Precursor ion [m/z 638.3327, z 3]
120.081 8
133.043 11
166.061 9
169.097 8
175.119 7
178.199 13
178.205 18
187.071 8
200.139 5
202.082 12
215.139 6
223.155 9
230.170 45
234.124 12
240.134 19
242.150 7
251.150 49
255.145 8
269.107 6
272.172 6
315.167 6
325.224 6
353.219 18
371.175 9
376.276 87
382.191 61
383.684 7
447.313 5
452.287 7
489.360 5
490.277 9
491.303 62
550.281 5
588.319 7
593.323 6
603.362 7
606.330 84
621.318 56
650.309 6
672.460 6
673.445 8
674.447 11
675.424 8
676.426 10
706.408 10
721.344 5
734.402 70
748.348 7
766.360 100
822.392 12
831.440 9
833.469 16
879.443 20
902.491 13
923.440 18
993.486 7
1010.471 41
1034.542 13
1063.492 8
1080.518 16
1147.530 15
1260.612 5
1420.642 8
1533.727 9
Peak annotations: 376.276 y(1), 491.303 y(2), 606.330 y(3), 766.360 y(4), 383.684 y(4)^2+, 879.443 y(5), 993.486 y(6), 1080.518 y(7), 251.150 b(2), 382.191 b(3), 550.281 b(5), 621.318 b(6), 734.402 b(7), 833.469 b(8), 1034.542 b(10), 588.319 y(3)-H2O, 748.348 y(4)-H2O, 1063.492 y(7)-NH3, 902.491 b(9)-H2O, 223.155 a(2), 593.323 a(6), 706.408 a(7), 169.097 PA internal, 202.082 SN internal, 240.134 PAA internal, 269.107 HM internal, 315.167 SNL internal, 353.219 PAAL internal, 371.175 MPAA internal, 452.287 PAALV internal, 133.043 imm. C(cam), 230.170 tag ion
Candidate: IHMPAALVSNLC[Carbamidomethyl]DDK[TMT6plex] (0.99)
Mods: carbamidomethylation on C12 and a TMT 6/10/11-plex tag on K15 | Theoretical neutral mass: 1911.9749 Da | Precursor error: +0.7 ppm | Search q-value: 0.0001 | From protein: Choline dehydrogenase, mitochondrial (Chdh, Q8BJ64) | Residues: 90-104 | Organism: Mus musculus | Neutral mass: 1911.976 Da | Order not shown by the fragments: I1-H2, P4-A5

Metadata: Sample species: Mus musculus. Experimental condition: run type: fraction series; material: liver; genotype: Hlcs floxed; time: 24 h fasted; tmt mix: eGFP-injected control and iCre-injected Hlcs liver knockout; fraction: 1. The peptides result from digestion with trypsin. Fragmentation was carried out by HCD, with Orbitrap Fusion Lumos as the instrument.